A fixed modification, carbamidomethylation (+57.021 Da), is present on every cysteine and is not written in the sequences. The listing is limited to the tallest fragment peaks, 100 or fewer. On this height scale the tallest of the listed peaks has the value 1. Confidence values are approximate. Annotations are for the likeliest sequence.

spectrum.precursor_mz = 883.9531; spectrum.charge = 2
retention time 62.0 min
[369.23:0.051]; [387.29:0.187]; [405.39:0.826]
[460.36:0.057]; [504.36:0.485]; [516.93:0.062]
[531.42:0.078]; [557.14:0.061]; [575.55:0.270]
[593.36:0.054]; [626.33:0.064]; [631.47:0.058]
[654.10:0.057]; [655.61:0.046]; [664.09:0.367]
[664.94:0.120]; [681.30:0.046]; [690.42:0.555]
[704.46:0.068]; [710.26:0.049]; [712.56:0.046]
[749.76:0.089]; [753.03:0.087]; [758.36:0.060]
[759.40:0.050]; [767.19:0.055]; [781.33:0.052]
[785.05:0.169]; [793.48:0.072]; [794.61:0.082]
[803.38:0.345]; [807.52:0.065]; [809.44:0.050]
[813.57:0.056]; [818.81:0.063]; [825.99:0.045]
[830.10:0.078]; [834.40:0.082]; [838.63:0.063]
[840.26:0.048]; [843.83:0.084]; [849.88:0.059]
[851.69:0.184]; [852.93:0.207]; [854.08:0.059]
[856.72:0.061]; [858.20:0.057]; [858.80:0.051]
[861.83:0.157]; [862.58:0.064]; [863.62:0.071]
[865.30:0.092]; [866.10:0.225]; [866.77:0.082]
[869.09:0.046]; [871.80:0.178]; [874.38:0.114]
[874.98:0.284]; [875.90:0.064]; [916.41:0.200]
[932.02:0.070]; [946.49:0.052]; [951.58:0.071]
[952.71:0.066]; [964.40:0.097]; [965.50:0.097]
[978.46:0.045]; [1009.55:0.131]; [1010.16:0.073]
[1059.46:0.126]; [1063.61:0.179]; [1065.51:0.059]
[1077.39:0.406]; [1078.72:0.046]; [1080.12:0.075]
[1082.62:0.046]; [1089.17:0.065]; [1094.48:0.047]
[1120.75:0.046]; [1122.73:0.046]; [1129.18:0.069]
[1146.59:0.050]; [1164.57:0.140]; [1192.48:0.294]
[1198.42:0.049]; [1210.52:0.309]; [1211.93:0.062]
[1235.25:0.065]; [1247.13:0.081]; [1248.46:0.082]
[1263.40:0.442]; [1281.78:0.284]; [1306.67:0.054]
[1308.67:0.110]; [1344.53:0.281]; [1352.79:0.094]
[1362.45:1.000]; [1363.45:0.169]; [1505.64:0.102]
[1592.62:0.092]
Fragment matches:
387.29	a4 or y3-H2O
405.39	y3
504.36	y4
575.55	y5
690.42	y6
704.46	b7
785.05	y14 2+
803.38	y7
874.98	precursor-H2O 2+
916.41	y8
946.49	b9-H2O
964.40	b9
1059.46	b10-H2O
1063.61	y9
1077.39	b10
1164.57	a11
1192.48	b11
1210.52	y10
1263.40	b12
1281.78	y11
1352.79	y12
1362.45	b13
1363.45	b13 isotope
1505.64	b14
1592.62	b15
Candidate sequences:
  VVDTAAFM(ox)LIDAVE(me)SR (very likely)
Modified residues: oxidation on M8 and methylation on E14 | Formula: C77H127N19O26S | Calculated mass: 1765.8920 Da | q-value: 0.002 | Measured neutral mass: 1765.892 Da

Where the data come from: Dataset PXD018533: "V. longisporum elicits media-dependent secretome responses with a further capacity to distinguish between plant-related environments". The sample comes from Verticillium longisporum. Conditions of this sample: strain: Vl43; material: culture supernatant (exoproteome); medium: simulated xylem medium; time: 4 days in test medium after 4 days pre-culture. The proteins underwent trypsin digestion. MS instrument: LTQ Orbitrap Velos | fragmentation: CID. Fragments were measured at unit resolution, so match them within 0.5 m/z.